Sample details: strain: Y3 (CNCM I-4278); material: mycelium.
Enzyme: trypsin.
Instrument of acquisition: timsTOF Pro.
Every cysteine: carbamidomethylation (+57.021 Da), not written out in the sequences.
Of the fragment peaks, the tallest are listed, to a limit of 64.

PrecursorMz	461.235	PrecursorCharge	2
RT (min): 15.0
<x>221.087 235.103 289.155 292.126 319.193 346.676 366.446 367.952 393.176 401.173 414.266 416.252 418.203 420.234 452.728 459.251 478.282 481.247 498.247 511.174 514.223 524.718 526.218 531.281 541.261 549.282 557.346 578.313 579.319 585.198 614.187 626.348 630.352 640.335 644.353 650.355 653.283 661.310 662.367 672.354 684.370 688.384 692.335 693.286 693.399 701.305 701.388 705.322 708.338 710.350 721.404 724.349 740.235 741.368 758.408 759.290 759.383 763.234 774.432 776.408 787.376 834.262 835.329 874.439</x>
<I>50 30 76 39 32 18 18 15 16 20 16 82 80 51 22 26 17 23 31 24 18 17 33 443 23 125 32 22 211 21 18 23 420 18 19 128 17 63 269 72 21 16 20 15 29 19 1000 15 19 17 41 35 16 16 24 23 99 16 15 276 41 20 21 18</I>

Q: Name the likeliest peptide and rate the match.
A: GYAVLENR
Match probability: 98%

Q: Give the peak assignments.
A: 289.155 is y2; 418.203 is y3; 531.281 is y4; 630.352 is y5; 701.388 is y6; 221.087 is b2; 292.126 is b3; 401.173 is y3-NH3; 684.370 is y6-NH3; 452.728 is p-NH3++

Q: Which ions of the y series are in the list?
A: y2, y3, y4, y5 and y6.

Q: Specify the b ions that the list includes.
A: b2 and b3.